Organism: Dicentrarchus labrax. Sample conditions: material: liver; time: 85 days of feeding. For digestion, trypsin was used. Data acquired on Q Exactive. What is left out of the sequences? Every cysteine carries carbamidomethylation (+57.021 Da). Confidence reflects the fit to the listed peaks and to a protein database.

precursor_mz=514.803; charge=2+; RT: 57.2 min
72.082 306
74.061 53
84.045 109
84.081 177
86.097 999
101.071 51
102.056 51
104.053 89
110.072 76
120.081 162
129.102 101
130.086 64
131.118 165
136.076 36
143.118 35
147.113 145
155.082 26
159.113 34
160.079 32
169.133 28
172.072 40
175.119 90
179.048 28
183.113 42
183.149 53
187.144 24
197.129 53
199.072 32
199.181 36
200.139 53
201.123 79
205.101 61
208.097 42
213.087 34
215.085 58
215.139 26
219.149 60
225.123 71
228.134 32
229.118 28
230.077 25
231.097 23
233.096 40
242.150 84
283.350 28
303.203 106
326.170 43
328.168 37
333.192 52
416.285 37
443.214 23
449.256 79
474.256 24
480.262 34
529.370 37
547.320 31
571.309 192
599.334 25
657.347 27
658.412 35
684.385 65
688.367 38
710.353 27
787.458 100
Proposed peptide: LQEELIGVK [99%]
Molecular formula: C46H81N11O15
Calculated monoisotopic mass: 1027.5914 Da
Backbone bonds with an ion: 6 of 8
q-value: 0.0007
Protein: Ecotropic viral integration site 5 (evi5b, A0A8C4GFT8)
Position in protein: 542-550
Taxon: Dicentrarchus labrax
Ion assignments: 86.10 [immonium L/I], 72.08 [immonium V], 84.08 [immonium K-NH3], 147.11 [y(1)+], 84.05 [immonium E-H2O], 303.20 [y(3)+], 129.10 [y(1)-H2O+], 787.46 [y(7)+], 242.15 [b(2)+], 449.26 [y(8)-H2O++], 225.12 [b(2)-NH3+], 130.09 [y(1)-NH3+], 101.07 [immonium Q], 102.06 [immonium E], 416.29 [y(4)+], 529.37 [y(5)+], 658.41 [y(6)+]